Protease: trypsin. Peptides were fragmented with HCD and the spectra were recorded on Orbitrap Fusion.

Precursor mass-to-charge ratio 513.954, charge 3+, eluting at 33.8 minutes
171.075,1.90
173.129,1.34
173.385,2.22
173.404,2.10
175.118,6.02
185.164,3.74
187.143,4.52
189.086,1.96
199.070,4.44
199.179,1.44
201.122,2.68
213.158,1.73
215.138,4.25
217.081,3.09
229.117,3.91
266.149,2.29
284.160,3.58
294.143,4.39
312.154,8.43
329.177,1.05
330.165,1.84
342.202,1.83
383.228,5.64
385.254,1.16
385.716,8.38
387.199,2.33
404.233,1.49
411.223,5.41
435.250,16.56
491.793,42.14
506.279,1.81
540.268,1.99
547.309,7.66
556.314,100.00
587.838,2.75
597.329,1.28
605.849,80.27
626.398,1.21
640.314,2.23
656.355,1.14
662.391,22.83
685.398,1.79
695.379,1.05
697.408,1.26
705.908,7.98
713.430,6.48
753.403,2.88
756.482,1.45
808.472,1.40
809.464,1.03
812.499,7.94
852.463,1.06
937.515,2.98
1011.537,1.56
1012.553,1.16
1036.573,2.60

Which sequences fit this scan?
ESIVELVINRPDR
Conf.: 99%
Runners-up: nothing close

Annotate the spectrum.
- 175.118: y_1
- 387.199: y_3
- 329.177: y_5^2+
- 385.716: y_6^2+
- 435.250: y_7^2+
- 491.793: y_8^2+
- 556.314: y_9^2+
- 605.849: y_10^2+
- 404.233: y_10^3+
- 662.391: y_11^2+
- 705.908: y_12^2+
- 217.081: b_2
- 330.165: b_3
- 640.314: y_5-NH3
- 753.403: y_6-NH3
- 852.463: y_7-NH3
- 547.309: y_9-H2O^2+
- 597.329: y_10-NH3^2+
- 199.070: b_2-H2O
- 312.154: b_3-H2O
- 411.223: b_4-H2O
- 540.268: b_5-H2O
- 189.086: a_2
- 173.129: int SI-CO
- 185.164: int IV-CO
- 201.122: int SI
- 213.158: int IV
- 229.117: int VE
- 342.202: int IVE